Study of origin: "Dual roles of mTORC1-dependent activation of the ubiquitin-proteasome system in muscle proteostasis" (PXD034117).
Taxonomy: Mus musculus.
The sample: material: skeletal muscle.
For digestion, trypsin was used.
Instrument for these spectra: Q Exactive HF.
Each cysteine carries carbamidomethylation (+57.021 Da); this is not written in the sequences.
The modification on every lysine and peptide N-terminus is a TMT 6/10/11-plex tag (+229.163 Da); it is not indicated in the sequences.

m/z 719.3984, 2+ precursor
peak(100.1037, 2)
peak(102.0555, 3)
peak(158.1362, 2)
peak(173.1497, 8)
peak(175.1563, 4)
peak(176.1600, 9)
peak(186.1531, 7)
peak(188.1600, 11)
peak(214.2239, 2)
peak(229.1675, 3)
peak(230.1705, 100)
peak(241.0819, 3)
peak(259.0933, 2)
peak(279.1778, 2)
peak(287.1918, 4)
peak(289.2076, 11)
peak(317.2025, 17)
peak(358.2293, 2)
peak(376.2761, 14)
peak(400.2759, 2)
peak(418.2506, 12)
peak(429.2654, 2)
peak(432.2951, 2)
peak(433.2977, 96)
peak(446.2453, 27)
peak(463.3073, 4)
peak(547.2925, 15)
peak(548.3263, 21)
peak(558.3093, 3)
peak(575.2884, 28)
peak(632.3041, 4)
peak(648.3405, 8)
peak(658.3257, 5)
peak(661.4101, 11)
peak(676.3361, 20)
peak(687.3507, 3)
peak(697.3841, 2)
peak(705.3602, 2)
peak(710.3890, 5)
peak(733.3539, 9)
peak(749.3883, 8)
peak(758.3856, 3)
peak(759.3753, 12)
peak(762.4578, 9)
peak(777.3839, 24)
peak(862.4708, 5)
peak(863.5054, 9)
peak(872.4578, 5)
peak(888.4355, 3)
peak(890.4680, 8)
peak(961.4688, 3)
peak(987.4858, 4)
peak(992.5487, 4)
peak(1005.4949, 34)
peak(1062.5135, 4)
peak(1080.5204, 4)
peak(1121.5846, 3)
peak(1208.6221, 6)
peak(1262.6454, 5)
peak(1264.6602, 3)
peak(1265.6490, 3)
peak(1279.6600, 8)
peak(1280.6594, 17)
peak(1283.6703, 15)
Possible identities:
1. SEETTIDGK 99%
Molecular formula: C55[13C]8H106N12[15N]2O23 | Calculated mass: 1436.7764 Da | Precursor error: +4.0 ppm | Intensity explained: 77% | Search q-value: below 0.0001 | Species: Mus musculus | Measured neutral mass: 1436.782 Da
Peak annotations:
y1: 376.2761
y2: 433.2977
y3: 548.3263
y4: 661.4101
y5: 762.4578
y6: 863.5054
y7: 992.5487
y8: 1121.5846
b1: 317.2025
b2: 446.2453
b3: 575.2884
b4: 676.3361
b5: 777.3839
b6: 890.4680
b7: 1005.4949
b8: 1062.5135
b4-H2O: 658.3257
b5-H2O: 759.3753
b6-H2O: 872.4578
b7-H2O: 987.4858
a1: 289.2076
a2: 418.2506
a3: 547.2925
a4: 648.3405
a5: 749.3883
a6: 862.4708
parent-H2O++: 710.3890
internal EE-H2O: 241.0819
internal EE: 259.0933
immonium E: 102.0555
tag ion: 230.1705